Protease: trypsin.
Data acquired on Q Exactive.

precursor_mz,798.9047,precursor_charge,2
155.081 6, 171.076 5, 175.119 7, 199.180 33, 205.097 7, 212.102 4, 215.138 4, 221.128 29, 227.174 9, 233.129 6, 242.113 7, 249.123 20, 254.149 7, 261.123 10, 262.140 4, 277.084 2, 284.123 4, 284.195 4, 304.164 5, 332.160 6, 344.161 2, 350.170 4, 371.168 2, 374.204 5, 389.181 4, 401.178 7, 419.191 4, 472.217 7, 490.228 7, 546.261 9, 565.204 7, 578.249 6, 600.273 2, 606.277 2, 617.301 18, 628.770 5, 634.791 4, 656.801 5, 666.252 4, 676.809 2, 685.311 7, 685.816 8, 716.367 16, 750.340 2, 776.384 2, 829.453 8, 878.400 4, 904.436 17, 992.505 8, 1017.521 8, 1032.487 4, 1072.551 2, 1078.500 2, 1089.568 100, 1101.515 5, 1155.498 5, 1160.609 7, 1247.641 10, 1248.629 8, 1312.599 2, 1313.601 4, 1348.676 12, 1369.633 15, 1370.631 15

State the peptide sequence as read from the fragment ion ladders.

Precursor neutral mass is 1595.795 Da (m/z 798.9047, charge state 2+).

Starting from water plus a proton (19.018), the y series reads from the C-terminus:
y1 175.119: +156.101 = R
y2 304.164: +129.045 = E
y(n) 546.261: +242.097 = tentatively N + Q, order unknown
y(n) 617.301: +71.040 = A
y(n) 716.367: +99.066 = V
y(n) 829.453: +113.086 = L/I
y(n) 992.505: +163.052 = Y
y(n) 1089.568: +97.063 = P
y(n) 1160.609: +71.041 = A
y(n) 1247.641: +87.032 = S
y(n) 1348.676: +101.035 = T
Final y -> MH+: 248.13 = tentatively F + T, order unknown

Series: b; read from: N-terminus; start: a proton (1.007):
b2 249.123: +248.116 = tentatively F + T, order unknown
b3 350.170: +101.047 = T

Combined: (248.116 Da)TSAPYLVA(242.097 Da)ER. These steps give only the mass of each gap. Read L as L or I.

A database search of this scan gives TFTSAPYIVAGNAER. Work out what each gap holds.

TF weighs 248.116, for the gap of 248.116.
GNA weighs 242.102, for the gap of 242.097.
Whole peptide: calculated 1595.794 Da, measured 1595.795.

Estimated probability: 99%
Fragment ions: y(1) (175.12), y(2) (304.16), y(5) (546.26), y(6) (617.30), y(7) (716.37), y(8) (829.45), y(9) (992.51), y(10) (1089.57), y(11) (1160.61), y(12) (1247.64), y(13) (1348.68), b(2) (249.12), b(3) (350.17), y(4)-NH3 (472.22), y(6)-NH3 (600.27), y(10)-NH3 (1072.55), b(3)-H2O (332.16), b(4)-H2O (419.19), b(5)-H2O (490.23), b(7)-H2O (750.34), a(2) (221.13), PY-CO internal (233.13), PY internal (261.12), IVA internal (284.20), PYI internal (374.20)